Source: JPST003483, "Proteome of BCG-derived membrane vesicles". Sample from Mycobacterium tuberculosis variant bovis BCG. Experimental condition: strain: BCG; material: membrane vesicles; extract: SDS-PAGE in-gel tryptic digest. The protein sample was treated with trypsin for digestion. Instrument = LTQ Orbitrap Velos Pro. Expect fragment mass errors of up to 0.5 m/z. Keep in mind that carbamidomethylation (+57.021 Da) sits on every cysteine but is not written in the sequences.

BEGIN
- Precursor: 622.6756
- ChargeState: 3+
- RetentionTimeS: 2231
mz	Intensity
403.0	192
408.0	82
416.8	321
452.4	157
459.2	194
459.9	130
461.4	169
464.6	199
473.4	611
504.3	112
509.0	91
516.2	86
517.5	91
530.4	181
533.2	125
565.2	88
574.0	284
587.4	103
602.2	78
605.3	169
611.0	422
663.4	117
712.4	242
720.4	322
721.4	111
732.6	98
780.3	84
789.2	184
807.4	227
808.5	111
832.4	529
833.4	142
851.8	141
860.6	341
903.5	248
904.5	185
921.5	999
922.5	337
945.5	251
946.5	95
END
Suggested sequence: DKM(+15.99)LTNLINSGFILE(+14.02)K
Confidence: fairly high, 85%
Could also be: another sequence or form (very low, 15%)
Mods: oxidation on M3 and methylation on E15; Chemical formula: C83H140N20O26S; Cleavages seen: 11 of 15; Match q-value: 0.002; Source protein: Glutamine synthetase (glnA1, P9WN39); Residues: 200-215; Measured neutral mass: 1865.005 Da; Residues whose order the peaks leave open: D1-L4, N6-L7
Peak assignments: 416.8 -> b7++ | 461.4 -> y8++ | 473.4 -> b8++ | 504.3 -> b4 | 516.2 -> y4 | 530.4 -> b9++ | 574.0 -> b10++ | 602.2 -> b11++ | 605.3 -> b5 | 663.4 -> y5 | 720.4 -> y6 | 721.4 -> y6 13C | 732.6 -> b13++ | 789.2 -> b14++ | 807.4 -> y7 | 808.5 -> y7 13C | 832.4 -> b7 | 833.4 -> b7 13C | 860.6 -> b15++ | 903.5 -> y8-H2O | 921.5 -> y8 | 922.5 -> y8 13C | 945.5 -> b8 | 946.5 -> b8 13C